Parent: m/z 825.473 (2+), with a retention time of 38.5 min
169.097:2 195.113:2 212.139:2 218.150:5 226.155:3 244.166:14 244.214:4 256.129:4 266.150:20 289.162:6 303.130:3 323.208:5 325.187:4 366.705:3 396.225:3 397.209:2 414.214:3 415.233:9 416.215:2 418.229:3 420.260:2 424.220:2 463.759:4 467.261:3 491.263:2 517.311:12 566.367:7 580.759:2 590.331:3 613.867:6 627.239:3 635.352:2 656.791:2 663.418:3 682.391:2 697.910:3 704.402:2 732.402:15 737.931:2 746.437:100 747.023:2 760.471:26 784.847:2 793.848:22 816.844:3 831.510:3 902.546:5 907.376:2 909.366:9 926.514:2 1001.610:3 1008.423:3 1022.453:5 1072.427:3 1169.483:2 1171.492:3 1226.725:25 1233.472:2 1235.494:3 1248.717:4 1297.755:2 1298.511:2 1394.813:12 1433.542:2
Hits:
1. SAPPAPQVAAPPPPKPK - 0.99
Formula: C77H124N20O20
Bonds covered: 11 of 16
Neutral mass: 1648.931 Da
Order not fixed by the main ion series: S1-A2, P6-Q7, P13-K15, P16-K17
Peak identities: 169.097 is internal-AP; 195.113 is internal-PP; 226.155 is y2-H2O+; 244.166 is y2+; 256.129 is b3+; 266.150 is internal-APP; 323.208 is internal-PPK; 325.187 is internal-PQV; 396.225 is a5+; 420.260 is internal-PPPK; 424.220 is b5+; 467.261 is internal-PQVAA; 491.263 is internal-PPAPQ; 517.311 is internal-PPPPK; 566.367 is y5+; 590.331 is internal-PPAPQV; 613.867 is y12++; 663.418 is y6+; 697.910 is y14++; 737.931 is y15-NH3++; 746.437 is y15++; 760.471 is y7+; 831.510 is y8+; 902.546 is y9+; 1001.610 is y10+; 1226.725 is y12+; 1297.755 is y13+; 1394.813 is y14+

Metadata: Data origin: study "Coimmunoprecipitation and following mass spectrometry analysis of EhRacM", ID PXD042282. Taxonomy: Entamoeba histolytica HM-1:IMSS. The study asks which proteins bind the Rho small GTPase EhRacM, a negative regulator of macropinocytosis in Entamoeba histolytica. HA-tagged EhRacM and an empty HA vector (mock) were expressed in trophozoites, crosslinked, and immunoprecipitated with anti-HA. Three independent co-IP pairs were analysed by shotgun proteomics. Recorded for this sample: strain: HM-1:IMSS; material: trophozoites; genotype: HA-EhRacM overexpression; treatment: DSP crosslinking; medium: BIS medium; extract: anti-HA co-immunoprecipitation eluate. The proteins underwent trypsin digestion. Data were collected on Orbitrap Fusion Lumos.